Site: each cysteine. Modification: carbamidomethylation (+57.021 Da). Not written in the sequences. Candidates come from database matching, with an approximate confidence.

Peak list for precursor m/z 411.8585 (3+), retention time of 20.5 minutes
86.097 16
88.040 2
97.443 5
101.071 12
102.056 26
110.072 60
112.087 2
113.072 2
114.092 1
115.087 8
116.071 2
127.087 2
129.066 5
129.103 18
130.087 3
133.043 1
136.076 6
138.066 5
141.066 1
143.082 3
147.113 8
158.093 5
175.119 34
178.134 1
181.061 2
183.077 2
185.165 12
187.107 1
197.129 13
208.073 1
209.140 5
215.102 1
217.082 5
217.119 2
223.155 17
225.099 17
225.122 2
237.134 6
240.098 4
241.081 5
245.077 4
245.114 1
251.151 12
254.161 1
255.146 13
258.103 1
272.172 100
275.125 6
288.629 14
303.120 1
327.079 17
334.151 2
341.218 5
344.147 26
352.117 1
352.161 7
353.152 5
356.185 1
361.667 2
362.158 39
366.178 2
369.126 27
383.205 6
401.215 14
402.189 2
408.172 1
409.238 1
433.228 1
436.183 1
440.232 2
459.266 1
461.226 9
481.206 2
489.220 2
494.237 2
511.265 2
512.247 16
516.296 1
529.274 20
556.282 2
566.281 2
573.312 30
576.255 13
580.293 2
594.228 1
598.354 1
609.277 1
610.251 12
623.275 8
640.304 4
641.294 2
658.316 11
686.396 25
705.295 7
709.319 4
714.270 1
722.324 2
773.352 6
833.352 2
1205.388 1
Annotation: {"y1 +R": 175.119, "y2 +P": 272.172, "y3 +E": 401.215, "y4 +Q": 529.274, "y5 +E": 658.316, "b2 +SH": 225.099, "b3 +H": 362.158, "b4 +V": 461.226, "b5 +D": 576.255, "b5++": 288.629, "b6 +E": 705.295, "b6++": 353.152, "b7 +Q": 833.352, "y1-NH3": 158.093, "y2-H2O": 254.161, "y2-NH3": 255.146, "y3-H2O": 383.205, "y4-H2O": 511.265, "y4-NH3": 512.247, "y5-H2O": 640.304, "y5-NH3": 641.294, "b3-H2O": 344.147, "b7-H2O++": 408.172, "a4": 433.228, "VD-CO internal": 187.107, "HV-CO internal": 209.140, "VD internal": 215.102, "DE-CO internal": 217.082, "HV internal": 237.134, "DE internal": 245.077, "HH internal": 275.125, "HVD internal": 352.161, "HVDE internal": 481.206, "HHVD internal": 489.220, "D immonium": 88.040, "Q immonium": 101.071, "E immonium": 102.056, "H immonium": 110.072, "R-NH3 immonium": 112.087}
ID: SHHVDEQEPR
Conf.: high, 99%
Modified residues: none
Molecular formula: C50H76N18O19
Calculated monoisotopic mass: 1232.5534 Da
Mass error: +0.2 ppm
Matched intensity: 60%
Backbone bonds with an ion: 8 of 9
Protein match: Rho GTPase-activating protein 39 (Arhgap39, P59281)
Residues: 11-20
Protein's organism: Mus musculus

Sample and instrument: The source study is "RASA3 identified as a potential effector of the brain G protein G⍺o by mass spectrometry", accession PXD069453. The biological source of the sample is Mus musculus. Digestion enzyme: trypsin. Spectra were acquired by HCD fragmentation; the instrument was Q Exactive Plus.